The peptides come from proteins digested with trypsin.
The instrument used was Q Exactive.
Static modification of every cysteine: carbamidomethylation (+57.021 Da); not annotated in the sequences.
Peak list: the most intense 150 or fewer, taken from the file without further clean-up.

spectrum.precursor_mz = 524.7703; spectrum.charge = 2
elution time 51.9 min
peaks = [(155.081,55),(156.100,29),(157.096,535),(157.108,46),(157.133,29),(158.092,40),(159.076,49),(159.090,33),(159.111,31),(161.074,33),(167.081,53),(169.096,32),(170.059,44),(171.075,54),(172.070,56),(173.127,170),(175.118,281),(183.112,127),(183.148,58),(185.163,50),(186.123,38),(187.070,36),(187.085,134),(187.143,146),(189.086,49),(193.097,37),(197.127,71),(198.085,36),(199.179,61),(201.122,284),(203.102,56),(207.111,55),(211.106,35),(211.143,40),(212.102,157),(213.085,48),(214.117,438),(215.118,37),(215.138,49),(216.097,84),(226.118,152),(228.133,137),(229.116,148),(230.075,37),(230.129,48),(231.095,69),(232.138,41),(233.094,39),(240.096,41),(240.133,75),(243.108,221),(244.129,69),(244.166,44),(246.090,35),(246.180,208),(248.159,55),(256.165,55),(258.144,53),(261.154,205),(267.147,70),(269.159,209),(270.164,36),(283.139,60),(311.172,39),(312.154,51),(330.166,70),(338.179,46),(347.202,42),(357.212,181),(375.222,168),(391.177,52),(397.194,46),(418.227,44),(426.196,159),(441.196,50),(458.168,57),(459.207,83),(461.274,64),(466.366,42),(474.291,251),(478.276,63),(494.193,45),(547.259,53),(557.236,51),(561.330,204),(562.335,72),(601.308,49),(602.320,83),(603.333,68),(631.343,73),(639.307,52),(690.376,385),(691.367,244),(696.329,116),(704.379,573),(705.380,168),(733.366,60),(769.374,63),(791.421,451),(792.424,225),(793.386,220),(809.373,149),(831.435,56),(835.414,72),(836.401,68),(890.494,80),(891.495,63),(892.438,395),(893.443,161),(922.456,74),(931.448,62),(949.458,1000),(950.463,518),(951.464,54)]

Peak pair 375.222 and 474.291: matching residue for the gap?
A residue mass of 99.068, that of valine (V), matches the observed gap of 99.069.

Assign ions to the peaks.
246.180 -> y2 +VK, 375.222 -> y3 +E, 474.291 -> y4 +V, 603.333 -> y5 +E, 704.379 -> y6 +T, 835.414 -> y7 +M, 892.438 -> y8 +G, 949.458 -> y9 +G, 157.096 -> b2 +VG, 214.117 -> b3 +G, 357.212 -> y3-H2O, 931.448 -> y9-H2O, 557.236 -> b6-H2O, 186.123 -> a3, 246.090 -> internal-GGM, 312.154 -> internal-TEV-H2O, 330.166 -> internal-TEV, 459.207 -> internal-TEVE, 215.118 -> b3 M+1, 705.380 -> y6 M+1, 893.443 -> y8 M+1, 950.463 -> y9 M+1, 951.464 -> y9 M+2

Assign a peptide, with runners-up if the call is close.
1) VGGMTEVEVK (99%)

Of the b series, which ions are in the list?
b2 and b3.

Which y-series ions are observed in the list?
y2, y3, y4, y5, y6, y7, y8 and y9.

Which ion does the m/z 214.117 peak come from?
Assignment for m/z 214.117: b3, i.e. the first 3 residues (VGG), charge 1+.